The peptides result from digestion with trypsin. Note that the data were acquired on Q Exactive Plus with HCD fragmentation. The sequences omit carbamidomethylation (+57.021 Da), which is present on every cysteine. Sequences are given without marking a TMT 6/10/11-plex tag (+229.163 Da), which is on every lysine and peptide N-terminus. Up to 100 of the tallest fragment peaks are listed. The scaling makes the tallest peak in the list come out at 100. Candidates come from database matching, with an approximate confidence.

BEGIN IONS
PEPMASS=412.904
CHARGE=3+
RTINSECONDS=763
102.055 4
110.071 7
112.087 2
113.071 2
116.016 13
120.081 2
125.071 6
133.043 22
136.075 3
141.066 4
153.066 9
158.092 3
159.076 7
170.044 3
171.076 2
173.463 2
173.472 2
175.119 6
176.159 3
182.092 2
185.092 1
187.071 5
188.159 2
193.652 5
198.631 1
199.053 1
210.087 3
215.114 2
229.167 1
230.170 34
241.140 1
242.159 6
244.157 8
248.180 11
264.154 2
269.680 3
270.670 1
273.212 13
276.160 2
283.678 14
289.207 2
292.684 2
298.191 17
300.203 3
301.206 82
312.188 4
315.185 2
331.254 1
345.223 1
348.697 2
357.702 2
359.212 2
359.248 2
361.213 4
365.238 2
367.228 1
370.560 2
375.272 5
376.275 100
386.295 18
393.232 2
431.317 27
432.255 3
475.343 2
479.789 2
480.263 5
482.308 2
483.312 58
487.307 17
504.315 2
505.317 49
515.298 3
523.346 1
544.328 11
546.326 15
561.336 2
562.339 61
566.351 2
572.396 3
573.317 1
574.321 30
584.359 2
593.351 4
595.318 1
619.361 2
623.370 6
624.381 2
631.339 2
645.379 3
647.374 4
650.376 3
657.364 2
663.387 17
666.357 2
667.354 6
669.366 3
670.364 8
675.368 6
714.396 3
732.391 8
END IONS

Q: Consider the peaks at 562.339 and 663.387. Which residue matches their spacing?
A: Subtraction gives 101.048, which matches the residue mass of threonine (T) (101.048).

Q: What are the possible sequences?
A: ALCTGEK
Certainty: 0.95

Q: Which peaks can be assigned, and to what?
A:
y1: 376.275
b1: 301.206
y3: 562.339
y2: 505.317
cleaved tag: 230.170
b3: 574.321
immonium C(cam): 133.043
a2: 386.295
y4: 663.387
y2-H2O: 487.307
a3: 546.326
a1: 273.212
y3-H2O: 544.328
b5: 732.391
y2-H2O^2: 244.157
int(TG): 159.076
b4: 675.368
int(GE): 187.071
immonium E: 102.055
int(TG-H2O): 141.066
a4: 647.374
y4-H2O: 645.379
y1-NH3: 359.248
b4-H2O: 657.364

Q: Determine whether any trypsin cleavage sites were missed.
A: Count: 0.

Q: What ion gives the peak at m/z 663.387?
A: The signal at m/z 663.387 is annotated y4: the last 4 residues (TGEK), charge 1+.

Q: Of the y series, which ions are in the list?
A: y1, y2, y3 and y4.